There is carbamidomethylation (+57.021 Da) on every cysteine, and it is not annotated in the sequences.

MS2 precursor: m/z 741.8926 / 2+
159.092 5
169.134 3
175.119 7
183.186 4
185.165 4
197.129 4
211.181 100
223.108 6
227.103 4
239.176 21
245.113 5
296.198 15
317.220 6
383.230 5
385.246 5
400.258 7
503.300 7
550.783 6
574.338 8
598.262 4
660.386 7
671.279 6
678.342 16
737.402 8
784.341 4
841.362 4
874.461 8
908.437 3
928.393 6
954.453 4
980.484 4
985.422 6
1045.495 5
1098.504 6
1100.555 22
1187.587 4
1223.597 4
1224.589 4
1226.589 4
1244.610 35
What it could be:
1. (+26.02)-VIGSPEHYAWGIK, 70%
2. something unlisted, 30%
Neutral mass: 1481.771 Da
Ions assigned:
a(2): 211.18
y(11): 1244.61
y(9): 1100.56
b(2): 239.18
b(3): 296.20
y(7): 874.46
y(6): 737.40
y(5): 574.34
y(4): 503.30
y(3): 317.22
y(9)++: 550.78
immonium W: 159.09
b(4): 383.23
int. PEHYA: 598.26
int. PE: 227.10
y(11)-H2O: 1226.59
b(9): 980.48
int. PEHYAW: 784.34
y(10): 1187.59
b(11): 1223.60

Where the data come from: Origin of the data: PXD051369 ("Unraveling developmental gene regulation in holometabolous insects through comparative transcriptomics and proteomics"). Sample: Bombyx mori. Experimental condition: material: whole animal; time: pupa, day 3 post-pupation; stage: pupa. The enzyme used for digestion was trypsin. Fragmentation by HCD; spectra measured on Orbitrap Exploris 480.